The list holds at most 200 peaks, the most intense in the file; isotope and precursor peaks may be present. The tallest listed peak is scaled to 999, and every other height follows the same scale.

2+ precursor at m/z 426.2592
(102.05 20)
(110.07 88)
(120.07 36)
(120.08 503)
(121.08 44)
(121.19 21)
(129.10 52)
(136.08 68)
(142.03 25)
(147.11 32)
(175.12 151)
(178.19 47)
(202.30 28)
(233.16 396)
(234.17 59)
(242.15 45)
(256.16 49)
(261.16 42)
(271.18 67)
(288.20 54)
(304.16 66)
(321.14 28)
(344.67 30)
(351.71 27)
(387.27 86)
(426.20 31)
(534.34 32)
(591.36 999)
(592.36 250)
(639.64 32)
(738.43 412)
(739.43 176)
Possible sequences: {"LFGFVLR": "near certain"}
Molecular formula: C43H66N10O8
Calculated monoisotopic mass: 850.5065 Da
Mass error: -3.1 ppm
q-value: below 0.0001
Species: Homo sapiens
Neutral mass: 850.504 Da
Peak annotations: 120.08 is immonium F, 121.08 is immonium F 13C, 175.12 is y1, 233.16 is a2, 234.17 is a2 13C, 261.16 is b2, 271.18 is y2-17, 288.20 is y2, 304.16 is internal GFV, 387.27 is y3, 534.34 is y4, 591.36 is y5, 592.36 is y5 13C, 738.43 is y6, 739.43 is y6 13C

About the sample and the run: Sample organism: Homo sapiens. Protease for the digest: trypsin. The peptides were measured on Orbitrap Fusion Lumos.